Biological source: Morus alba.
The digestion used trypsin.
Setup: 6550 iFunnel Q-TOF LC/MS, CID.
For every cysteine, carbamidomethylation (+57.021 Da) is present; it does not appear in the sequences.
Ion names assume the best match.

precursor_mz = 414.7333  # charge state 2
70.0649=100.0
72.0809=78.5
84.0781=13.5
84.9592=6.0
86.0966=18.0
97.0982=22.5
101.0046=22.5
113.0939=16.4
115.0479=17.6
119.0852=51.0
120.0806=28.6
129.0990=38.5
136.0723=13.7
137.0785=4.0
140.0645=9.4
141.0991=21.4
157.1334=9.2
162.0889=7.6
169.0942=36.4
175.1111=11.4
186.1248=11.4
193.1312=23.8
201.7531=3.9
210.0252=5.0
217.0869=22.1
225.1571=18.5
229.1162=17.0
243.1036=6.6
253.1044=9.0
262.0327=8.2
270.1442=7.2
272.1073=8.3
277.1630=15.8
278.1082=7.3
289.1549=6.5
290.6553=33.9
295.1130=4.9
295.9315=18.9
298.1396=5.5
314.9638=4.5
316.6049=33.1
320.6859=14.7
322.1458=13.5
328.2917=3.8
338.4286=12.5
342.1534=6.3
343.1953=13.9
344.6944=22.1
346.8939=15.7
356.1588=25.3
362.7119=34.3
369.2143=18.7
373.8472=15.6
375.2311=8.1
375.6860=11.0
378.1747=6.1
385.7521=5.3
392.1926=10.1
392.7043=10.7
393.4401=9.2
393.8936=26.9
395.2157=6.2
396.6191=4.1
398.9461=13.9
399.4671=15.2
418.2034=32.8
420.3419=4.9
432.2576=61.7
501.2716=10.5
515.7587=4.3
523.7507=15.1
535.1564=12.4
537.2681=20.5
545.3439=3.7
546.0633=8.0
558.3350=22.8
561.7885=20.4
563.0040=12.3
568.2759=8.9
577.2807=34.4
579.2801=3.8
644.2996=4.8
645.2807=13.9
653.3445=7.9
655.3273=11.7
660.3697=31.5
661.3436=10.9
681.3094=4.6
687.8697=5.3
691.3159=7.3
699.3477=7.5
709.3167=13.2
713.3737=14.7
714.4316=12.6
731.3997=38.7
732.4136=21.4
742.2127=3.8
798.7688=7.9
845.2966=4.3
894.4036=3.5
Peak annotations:
- y3 +VTR, 375.23
- y4 +G, 432.26
- y6 +EV, 660.37
- y7 +A, 731.40
- b2 +PA, 169.09
- b3 +E, 298.14
- a3, 270.14
- imm(P), 70.06
- imm(V), 72.08
Best hit: PAEVGVTR (weak)
Neutral mass: 827.452 Da